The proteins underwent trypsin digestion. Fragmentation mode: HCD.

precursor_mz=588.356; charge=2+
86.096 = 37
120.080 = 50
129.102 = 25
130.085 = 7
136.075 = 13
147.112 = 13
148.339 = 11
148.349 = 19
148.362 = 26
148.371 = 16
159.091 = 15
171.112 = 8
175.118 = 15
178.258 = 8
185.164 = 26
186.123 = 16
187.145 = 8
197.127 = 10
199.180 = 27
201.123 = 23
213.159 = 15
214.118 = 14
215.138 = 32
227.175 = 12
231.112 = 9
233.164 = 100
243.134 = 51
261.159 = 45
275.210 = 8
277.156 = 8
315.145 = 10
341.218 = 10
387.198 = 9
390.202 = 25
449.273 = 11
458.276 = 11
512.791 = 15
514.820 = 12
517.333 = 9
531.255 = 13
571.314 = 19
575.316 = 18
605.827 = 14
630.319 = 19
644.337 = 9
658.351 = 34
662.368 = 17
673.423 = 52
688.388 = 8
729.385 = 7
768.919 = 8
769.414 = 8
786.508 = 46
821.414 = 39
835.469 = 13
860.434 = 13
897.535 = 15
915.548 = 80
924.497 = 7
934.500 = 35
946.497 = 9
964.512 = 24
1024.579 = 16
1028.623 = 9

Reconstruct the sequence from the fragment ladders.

Taking the precursor at m/z 588.356 with its charge of 2+, we get a neutral mass of 1174.697 Da.

y ladder, read from the C-terminal end, beginning with water plus a proton (19.018):
y1 147.112: +128.094 = K
y2 275.210: +128.098 = K
y4 517.333: +242.123 = a gap (could be E + L/I, or K + N, in either order)
y(n) 673.423: +156.090 = a gap (could be R, or G + V, in either order)
y(n) 786.508: +113.085 = L/I
y(n) 915.548: +129.040 = E
y(n) 1028.623: +113.075 = L/I
Gap between the last y ion and the whole peptide (MH+): 147.08 = F

b ions, from the N-terminus, starting at a proton (1.007):
b2 261.159: +260.152 = a gap (could be F + L/I, in either order)
b3 390.202: +129.043 = E

Sequence with mass gaps: FLEL[156.090 Da][242.123 Da]KK. L stands for leucine or isoleucine, which have the same mass.

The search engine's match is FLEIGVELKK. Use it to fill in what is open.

GV accounts for the 156.090 gap (calc. 156.090).
EL accounts for the 242.123 gap (calc. 242.127).
Calculated mass 1174.696 Da; observed 1174.697 Da.

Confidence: 99%
What each peak is: 86.096 = imm. L/I, 120.080 = imm. F, 129.102 = y1-18, 130.085 = y1-17, 147.112 = y1, 171.112 = internal IG, 215.138 = internal LE-28, 233.164 = a2, 243.134 = internal LE, 261.159 = b2, 275.210 = y2, 390.202 = b3, 449.273 = y8-18^2+, 458.276 = y8^2+, 514.820 = y9^2+, 517.333 = y4, 673.423 = y6, 786.508 = y7, 897.535 = y8-18, 915.548 = y8, 1028.623 = y9